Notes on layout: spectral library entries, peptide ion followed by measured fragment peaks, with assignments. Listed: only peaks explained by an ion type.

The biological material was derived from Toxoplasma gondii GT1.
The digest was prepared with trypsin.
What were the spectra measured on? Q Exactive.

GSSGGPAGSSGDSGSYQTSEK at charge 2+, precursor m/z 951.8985
212.103=11.4 <int GGP>
226.117=12.9 <int GPA>
276.155=15.0 <y2+>
283.138=8.8 <int GGPA>
363.186=24.9 <y3+>
464.236=45.9 <y4+>
496.213=28.5 <b7-H2O+>
514.222=11.1 <b7+>
553.241=15.4 <b8-H2O+>
571.242=12.0 <b8+>
592.297=20.0 <y5+>
640.266=15.4 <b9-H2O+>
755.349=24.1 <y6+>
770.322=14.5 <y16-H2O++>
770.837=11.9 <y16-NH3++>
779.332=60.4 <y16++>
779.841=67.4 <y16++ M+1>
807.839=29.1 <y17++>
827.834=10.8 <y18-NH3++>
899.398=27.4 <y8+>
986.443=50.9 <y9+>
1101.468=19.9 <y10+>
1158.487=56.7 <y11+>
1245.527=63.5 <y12+>
1332.555=45.5 <y13+>
1371.576=17.7 <y14-H2O+>
1389.570=100.0 <y14+>
1460.606=15.0 <y15+>
1557.666=17.9 <y16+>
Assignment confidence: 0.99

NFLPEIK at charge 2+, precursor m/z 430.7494
70.066=46.7 <imm(P)>
84.045=12.6 <imm(E-H2O)>
84.081=20.5 <imm(K-NH3)>
86.097=100.0 <imm(L/I)>
87.056=8.8 <a1+>
102.055=10.7 <imm(E)>
120.081=39.7 <imm(F)>
129.102=23.7 <y1-H2O+>
130.086=9.2 <y1-NH3+>
147.113=14.0 <y1+>
199.107=4.6 <int PE-CO>
209.092=8.8 <int PE-H2O>
227.103=15.5 <int PE>
233.164=5.3 <int FL-CO>
234.123=32.8 <a2+>
260.197=20.2 <y2+>
261.158=3.1 <int FL>
262.119=9.4 <b2+>
340.187=13.4 <int LPE>
371.229=3.5 <y3-H2O+>
375.202=7.4 <b3+>
486.292=44.6 <y4+>
599.376=10.7 <y5+>
Assignment confidence: 0.90

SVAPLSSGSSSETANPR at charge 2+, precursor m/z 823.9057
143.118=2.9 <int VA-CO>
159.113=22.2 <a2+>
169.098=8.3 <b2-H2O+>
171.112=4.1 <int VA>
175.119=7.6 <y1+>
183.149=43.9 <int PL-CO>
187.108=34.3 <b2+>
211.144=29.2 <int PL>
240.134=2.9 <b3-H2O+>
255.145=2.7 <y2-NH3+>
258.146=12.0 <b3+>
272.172=22.8 <y2+>
280.166=7.7 <int PLS-H2O>
282.182=7.1 <int APL>
298.176=21.9 <int PLS>
337.187=2.9 <b4-H2O+>
355.200=8.5 <b4+>
385.211=3.0 <int PLSS>
386.215=10.5 <y3+>
457.255=7.3 <y4+>
529.263=3.6 <int PLSSGS>
558.300=15.9 <y5+>
686.330=20.8 <y14-H2O++>
695.334=78.8 <y14++>
721.843=4.3 <y15-H2O++>
730.853=23.0 <y15++>
774.370=14.7 <y7+>
861.406=21.6 <y8+>
948.437=24.7 <y9+>
987.451=3.5 <y10-H2O+>
1005.460=48.8 <y10+>
1074.483=5.2 <y11-H2O+>
1092.493=58.6 <y11+>
1161.521=7.5 <y12-H2O+>
1179.525=100.0 <y12+>
1292.607=20.2 <y13+>
1372.642=2.9 <y14-NH3+>
1389.662=39.1 <y14+>
1460.701=5.7 <y15+>
Assignment confidence: 0.99

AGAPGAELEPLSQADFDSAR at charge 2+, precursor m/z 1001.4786
155.081=4.5 <int PG>
172.107=3.5 <a3+>
175.118=3.5 <y1+>
226.118=8.8 <int GAP>
283.141=1.9 <int GAPG>
297.155=2.1 <b4+>
333.187=10.2 <y3+>
354.176=3.4 <b5+>
355.160=21.2 <int PGAE>
397.218=3.4 <a6+>
425.214=4.7 <b6+>
468.244=11.2 <int PGAEL>
526.259=2.2 <a7+>
536.247=2.1 <b7-H2O+>
554.256=6.4 <b7+>
595.283=11.6 <y5+>
597.286=17.9 <int PGAELE>
639.348=2.2 <a8+>
667.339=4.6 <b8+>
710.304=3.7 <y6+>
768.387=2.7 <a9+>
778.369=2.4 <b9-H2O+>
781.344=5.7 <y7+>
796.381=6.6 <b9+>
892.927=2.7 <y17-H2O++>
893.421=3.3 <y17-H2O++ M+1>
901.929=15.1 <y17++>
909.400=4.6 <y8+>
996.435=10.8 <y9+>
1109.522=3.6 <y10+>
1188.559=3.0 <y11-H2O+>
1189.556=3.5 <y11-H2O+ M+1>
1206.572=100.0 <y11+>
1317.604=6.1 <y12-H2O+>
1335.617=23.1 <y12+>
1448.698=17.3 <y13+>
1559.735=2.4 <y14-H2O+>
1577.742=9.6 <y14+>
1648.773=2.5 <y15+>
1705.803=3.3 <y16+>
Assignment confidence: 0.99

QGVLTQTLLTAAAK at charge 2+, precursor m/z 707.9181
101.071=20.7 <a1+>
129.102=79.6 <y1-H2O+>
130.086=29.7 <y1-NH3+>
147.113=47.2 <y1+>
186.087=48.3 <b2+>
201.123=22.7 <y2-NH3+>
218.150=46.6 <y2+>
268.129=27.0 <b3-NH3+>
285.156=100.0 <b3+>
289.188=22.6 <y3+>
360.224=25.9 <y4+>
461.270=43.3 <y5+>
574.356=24.4 <y6+>
698.912=72.8 <parent-H2O++>
788.489=62.1 <y8+>
899.513=23.4 <y9-NH3+>
900.514=25.8 <y9-NH3+ M+1>
916.543=46.7 <y9+>
1017.594=88.8 <y10+>
1130.684=52.3 <y11+>
Assignment confidence: 0.99